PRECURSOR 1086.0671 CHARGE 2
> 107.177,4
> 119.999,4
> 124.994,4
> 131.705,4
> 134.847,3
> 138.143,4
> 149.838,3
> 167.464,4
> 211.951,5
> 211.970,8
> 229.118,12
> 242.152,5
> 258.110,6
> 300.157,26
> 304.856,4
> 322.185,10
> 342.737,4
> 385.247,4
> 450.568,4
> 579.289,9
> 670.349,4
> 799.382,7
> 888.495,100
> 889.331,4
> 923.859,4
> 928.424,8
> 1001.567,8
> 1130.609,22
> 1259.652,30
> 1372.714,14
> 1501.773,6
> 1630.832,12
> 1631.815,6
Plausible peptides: {"IDALQEELEEIPVIQEFR": "99%"}
PTMs: none
Elemental formula: C97H155N23O33
Error: +1.8 ppm
Matched intensity: 74%
Source protein: Uncharacterized protein YmcA (ymcA, O31779)
Organism: Bacillus subtilis
Stretches of unproven order: I1-D2, L4-Q5, P12-I14, Q15-E16, F17-R18
Fragment assignments:
- 229.118: b2
- 242.152: int LQ
- 258.110: int QE
- 300.157: b3
- 322.185: y2
- 579.289: y4
- 670.349: b6
- 799.382: b7
- 888.495: y7
- 1001.567: y8
- 1130.609: y9
- 1259.652: y10
- 1501.773: y12
- 1630.832: y13

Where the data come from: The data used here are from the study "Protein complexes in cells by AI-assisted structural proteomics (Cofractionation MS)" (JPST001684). The sample material stems from Bacillus subtilis subsp. subtilis str. 168. Recorded for this sample: strain: 168. The peptides result from digestion with trypsin. Run on Q Exactive.